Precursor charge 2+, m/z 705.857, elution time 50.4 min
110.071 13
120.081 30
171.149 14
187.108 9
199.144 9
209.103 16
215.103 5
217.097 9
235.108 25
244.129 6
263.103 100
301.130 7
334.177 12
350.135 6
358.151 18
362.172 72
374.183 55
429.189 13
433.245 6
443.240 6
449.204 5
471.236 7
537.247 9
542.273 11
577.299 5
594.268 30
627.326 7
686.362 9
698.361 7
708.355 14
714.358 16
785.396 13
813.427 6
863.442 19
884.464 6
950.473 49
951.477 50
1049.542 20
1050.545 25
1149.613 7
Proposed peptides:
#1 FDVVSGVIGYHAF	0.99
Modifications: none; Calculated monoisotopic mass: 1409.6980 Da; Share of listed intensity explained: 83%; Backbone bonds with an ion: 7 of 12; Neutral mass: 1409.699 Da; Specificity: one end was not made by the enzyme
What each peak is:
y3	374.183
y4	537.247
y5	594.268
y8	863.442
y9	950.473
y10	1049.542
b2	263.103
b3	362.172
a2	235.108
a3	334.177
internal VV-CO	171.149
internal VS	187.108
internal VV	199.144
internal HA	209.103
internal DV	215.103
internal VSG	244.129
internal YH	301.130
internal GYH	358.151
internal GYHA	429.189
internal VIGY	433.245
internal IGYH	471.236
imm. H	110.071
imm. F	120.081
y9 iso1	951.477
y10 iso1	1050.545

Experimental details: organism=Prevotella intermedia ATCC 25611 = DSM 20706. The sample: strain: ATCC 25611. For digestion, trypsin was used. Data acquired on Orbitrap Fusion Lumos.